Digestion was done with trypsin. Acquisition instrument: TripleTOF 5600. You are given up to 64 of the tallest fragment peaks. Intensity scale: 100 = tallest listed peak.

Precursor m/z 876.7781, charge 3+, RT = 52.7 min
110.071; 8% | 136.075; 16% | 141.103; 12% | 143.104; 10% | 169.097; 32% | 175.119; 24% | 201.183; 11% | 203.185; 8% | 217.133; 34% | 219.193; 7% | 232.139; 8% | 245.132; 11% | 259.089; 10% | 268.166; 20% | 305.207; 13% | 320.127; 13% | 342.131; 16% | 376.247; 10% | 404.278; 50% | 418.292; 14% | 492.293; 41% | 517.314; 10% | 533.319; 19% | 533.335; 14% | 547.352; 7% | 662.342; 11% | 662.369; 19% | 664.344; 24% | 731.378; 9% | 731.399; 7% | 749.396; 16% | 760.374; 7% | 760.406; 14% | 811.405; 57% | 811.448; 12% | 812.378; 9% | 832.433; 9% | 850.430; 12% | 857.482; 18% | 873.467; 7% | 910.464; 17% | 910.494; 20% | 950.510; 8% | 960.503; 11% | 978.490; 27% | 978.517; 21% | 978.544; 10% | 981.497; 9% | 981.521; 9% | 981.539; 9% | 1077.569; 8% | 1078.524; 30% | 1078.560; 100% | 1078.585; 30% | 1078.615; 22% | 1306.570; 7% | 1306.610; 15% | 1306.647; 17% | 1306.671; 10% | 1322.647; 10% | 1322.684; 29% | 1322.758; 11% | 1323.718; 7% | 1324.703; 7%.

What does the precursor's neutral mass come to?
Using (m/z − 1.00728) × 3, the mass is 2627.312 Da.

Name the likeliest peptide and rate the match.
{"(itraq8)-VEESTQVGGDPFPAVFGDFLGR": 0.99}

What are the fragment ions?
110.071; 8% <?> | 136.075; 16% <?> | 141.103; 12% <internal PA-CO> | 143.104; 10% <?> | 169.097; 32% <internal PA> | 175.119; 24% <y(1)> | 201.183; 11% <?> | 203.185; 8% <?> | 217.133; 34% <?> | 219.193; 7% <?> | 232.139; 8% <y(2)> | 245.132; 11% <?> | 259.089; 10% <internal EE> | 268.166; 20% <internal PAV> | 305.207; 13% <?> | 320.127; 13% <?> | 342.131; 16% <?> | 376.247; 10% <?> | 404.278; 50% <b(1)> | 418.292; 14% <?> | 492.293; 41% <y(4)> | 517.314; 10% <?> | 533.319; 19% <b(2)> | 533.335; 14% <?> | 547.352; 7% <?> | 662.342; 11% <?> | 662.369; 19% <b(3)> | 664.344; 24% <y(6)> | 731.378; 9% <b(4)-H2O> | 731.399; 7% <?> | 749.396; 16% <b(4)> | 760.374; 7% <?> | 760.406; 14% <?> | 811.405; 57% <y(7)> | 811.448; 12% <?> | 812.378; 9% <?> | 832.433; 9% <b(5)-H2O> | 850.430; 12% <b(5)> | 857.482; 18% <?> | 873.467; 7% <?> | 910.464; 17% <y(8)> | 910.494; 20% <?> | 950.510; 8% <a(6)> | 960.503; 11% <b(6)-H2O> | 978.490; 27% <?> | 978.517; 21% <b(6)> | 978.544; 10% <?> | 981.497; 9% <?> | 981.521; 9% <y(9)> | 981.539; 9% <?> | 1077.569; 8% <b(7)> | 1078.524; 30% <?> | 1078.560; 100% <y(10)> | 1078.585; 30% <?> | 1078.615; 22% <?> | 1306.570; 7% <?> | 1306.610; 15% <?> | 1306.647; 17% <b(10)> | 1306.671; 10% <?> | 1322.647; 10% <?> | 1322.684; 29% <y(12)> | 1322.758; 11% <?> | 1323.718; 7% <?> | 1324.703; 7% <?>.

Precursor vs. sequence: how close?
Error in ppm: -1.9 (calculated m/z 876.7798).

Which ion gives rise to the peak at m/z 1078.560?
The ion observed at m/z 1078.560 is y(10). It represents the last 10 residues (PAVFGDFLGR), charge 1+.

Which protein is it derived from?
Calponin-homology (CH) domain-containing protein (FLNC, A0ABI7X0H7), residues 2223 to 2244.